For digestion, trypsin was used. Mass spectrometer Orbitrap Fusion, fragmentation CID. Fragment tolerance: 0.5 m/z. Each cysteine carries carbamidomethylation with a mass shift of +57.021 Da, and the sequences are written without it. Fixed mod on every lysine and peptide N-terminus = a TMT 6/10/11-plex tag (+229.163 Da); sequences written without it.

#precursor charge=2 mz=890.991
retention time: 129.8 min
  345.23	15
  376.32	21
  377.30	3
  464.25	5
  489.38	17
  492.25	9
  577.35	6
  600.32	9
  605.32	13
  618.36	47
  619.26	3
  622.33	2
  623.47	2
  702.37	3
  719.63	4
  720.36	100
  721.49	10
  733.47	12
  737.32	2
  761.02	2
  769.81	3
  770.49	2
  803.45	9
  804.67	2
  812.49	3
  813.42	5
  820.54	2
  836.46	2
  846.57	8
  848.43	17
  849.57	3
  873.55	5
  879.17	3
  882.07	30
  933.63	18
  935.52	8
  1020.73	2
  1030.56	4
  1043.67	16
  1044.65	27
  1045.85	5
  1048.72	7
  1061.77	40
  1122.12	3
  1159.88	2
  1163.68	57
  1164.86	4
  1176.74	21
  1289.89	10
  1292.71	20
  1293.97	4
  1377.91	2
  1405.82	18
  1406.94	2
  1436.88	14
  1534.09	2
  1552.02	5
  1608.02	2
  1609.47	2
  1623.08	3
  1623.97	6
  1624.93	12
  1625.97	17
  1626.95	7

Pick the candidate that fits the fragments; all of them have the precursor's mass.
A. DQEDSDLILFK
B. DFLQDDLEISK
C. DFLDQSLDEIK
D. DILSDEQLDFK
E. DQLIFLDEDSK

Answer C: DFLDQSLDEIK. A count of matched b and y ions gives 6 for A, 12 for B, 20 for C, 7 for D and 6 for E.

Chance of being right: 99%
Fragment assignments:
b(1) 345.23
y(1) 376.32
y(1) iso1 377.30
a(2) 464.25
y(2) 489.38
b(2) 492.25
a(3) 577.35
y(3)-H2O 600.32
b(3) 605.32
y(3) 618.36
y(3) iso1 619.26
b(4)-H2O 702.37
b(4) 720.36
b(4) iso1 721.49
y(4) 733.47
a(5) 820.54
y(5) 846.57
b(5) 848.43
b(5) iso1 849.57
prec-H2O++ 882.07
y(6) 933.63
b(6) 935.52
b(7)-H2O 1030.56
y(7)-H2O 1043.67
y(7)-NH3 1044.65
y(7)-NH3 iso1 1045.85
b(7) 1048.72
y(7) 1061.77
b(8) 1163.68
b(8) iso1 1164.86
y(8) 1176.74
y(9) 1289.89
b(9) 1292.71
b(10) 1405.82
b(10) iso1 1406.94
y(10) 1436.88